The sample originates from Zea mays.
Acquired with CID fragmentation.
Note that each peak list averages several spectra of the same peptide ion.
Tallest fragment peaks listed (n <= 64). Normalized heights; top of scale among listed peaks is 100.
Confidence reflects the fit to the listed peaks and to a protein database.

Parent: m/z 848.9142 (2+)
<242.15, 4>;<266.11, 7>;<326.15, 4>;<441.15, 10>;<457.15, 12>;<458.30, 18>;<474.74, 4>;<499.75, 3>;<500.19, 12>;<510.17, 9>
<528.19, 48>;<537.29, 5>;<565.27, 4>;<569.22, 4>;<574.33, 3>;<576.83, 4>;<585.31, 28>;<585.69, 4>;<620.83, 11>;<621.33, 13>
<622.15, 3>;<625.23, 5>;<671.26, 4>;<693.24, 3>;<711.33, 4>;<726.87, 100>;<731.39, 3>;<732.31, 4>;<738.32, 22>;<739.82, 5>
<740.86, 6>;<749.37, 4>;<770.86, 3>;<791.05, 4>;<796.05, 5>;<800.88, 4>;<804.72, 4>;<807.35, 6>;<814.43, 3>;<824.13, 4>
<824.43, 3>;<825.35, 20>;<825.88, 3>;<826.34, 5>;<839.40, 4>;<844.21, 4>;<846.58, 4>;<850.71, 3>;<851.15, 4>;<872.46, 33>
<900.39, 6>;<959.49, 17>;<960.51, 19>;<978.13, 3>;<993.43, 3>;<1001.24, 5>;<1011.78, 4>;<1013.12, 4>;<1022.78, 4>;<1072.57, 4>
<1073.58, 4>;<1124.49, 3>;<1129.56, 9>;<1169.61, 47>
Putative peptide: DEPDAPLSPAMDGLLR [99%]
Chemical formula: C72H117N19O26S; Intensity explained: 70%; Bond coverage: 9 of 15; Residues whose order the peaks leave open: D1-E2, P3-D4, P9-A10, G13-R16
Assignments:
| m/z | ion |
|---|---|
| 726.87 | y14 2+ |
| 528.19 | b5 |
| 1169.61 | y11 |
| 872.46 | y8 |
| 585.31 | y11 2+ |
| 738.32 | b7 |
| 825.35 | b8 |
| 960.51 | y9 isotope |
| 458.30 | y4 |
| 959.49 | y9 |
| 621.33 | y12 2+ isotope |
| 457.15 | b4 |
| 500.19 | a5 |
| 620.83 | y12 2+ |
| 510.17 | b5-H2O |
| 807.35 | b8-H2O |
| 625.23 | b6 |
| 1073.58 | y10 isotope |
| 1072.57 | y10 |
| 993.43 | b10 |
| 1124.49 | b11 |